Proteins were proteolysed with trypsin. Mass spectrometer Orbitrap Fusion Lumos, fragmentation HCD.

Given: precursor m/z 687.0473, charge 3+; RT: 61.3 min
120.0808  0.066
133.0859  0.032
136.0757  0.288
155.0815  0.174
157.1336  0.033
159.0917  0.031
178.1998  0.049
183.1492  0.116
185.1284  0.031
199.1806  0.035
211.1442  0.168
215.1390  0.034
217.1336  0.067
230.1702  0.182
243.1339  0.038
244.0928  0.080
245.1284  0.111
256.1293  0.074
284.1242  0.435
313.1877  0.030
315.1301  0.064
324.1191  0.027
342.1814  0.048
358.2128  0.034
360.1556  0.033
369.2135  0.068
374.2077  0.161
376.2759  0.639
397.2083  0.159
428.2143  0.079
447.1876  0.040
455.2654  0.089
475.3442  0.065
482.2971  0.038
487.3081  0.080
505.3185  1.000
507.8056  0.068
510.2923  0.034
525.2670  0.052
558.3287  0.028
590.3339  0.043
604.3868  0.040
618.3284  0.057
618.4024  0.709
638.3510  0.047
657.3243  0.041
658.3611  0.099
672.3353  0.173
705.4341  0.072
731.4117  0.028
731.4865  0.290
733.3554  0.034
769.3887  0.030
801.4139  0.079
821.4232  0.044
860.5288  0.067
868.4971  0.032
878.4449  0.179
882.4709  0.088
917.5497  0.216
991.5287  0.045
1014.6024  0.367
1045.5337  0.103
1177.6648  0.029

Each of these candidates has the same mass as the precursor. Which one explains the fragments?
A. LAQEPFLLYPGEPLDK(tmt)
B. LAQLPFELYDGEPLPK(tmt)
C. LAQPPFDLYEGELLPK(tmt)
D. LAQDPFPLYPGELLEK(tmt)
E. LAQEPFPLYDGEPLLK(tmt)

Answer: D
A count of matched b and y ions gives 4 for A, 3 for B, 9 for C, 17 for D and 3 for E.

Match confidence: 99%
What each peak is: 120.08 [Imm-F] | 136.08 [Imm-Y] | 155.08 [int. PG] | 157.13 [a2] | 183.15 [int. PL-CO] | 185.13 [b2] | 211.14 [int. PL] | 215.14 [int. EL-CO] | 217.13 [int. PF-CO] | 230.17 [tag ion] | 243.13 [int. EL] | 244.09 [int. QD] | 245.13 [int. PF] | 284.12 [int. PGE] | 313.19 [b3] | 315.13 [int. AQD] | 342.18 [int. PFP] | 358.21 [int. FPL] | 360.16 [int. DPF] | 374.21 [int. PLY] | 376.28 [y1] | 397.21 [int. PGEL] | 428.21 [b4] | 447.19 [int. YPGE] | 455.27 [int. PFPL] | 487.31 [y2-H2O] | 505.32 [y2] | 507.81 [y7(2+)] | 510.29 [int. PGELL] | 525.27 [b5] | 618.33 [int. PFPLY] | 618.40 [y3] | 657.32 [int. PLYPGE] | 672.34 [b6] | 731.49 [y4] | 769.39 [b7] | 860.53 [y5] | 882.47 [b8] | 917.55 [y6] | 1014.60 [y7] | 1045.53 [b9] | 1177.66 [y8]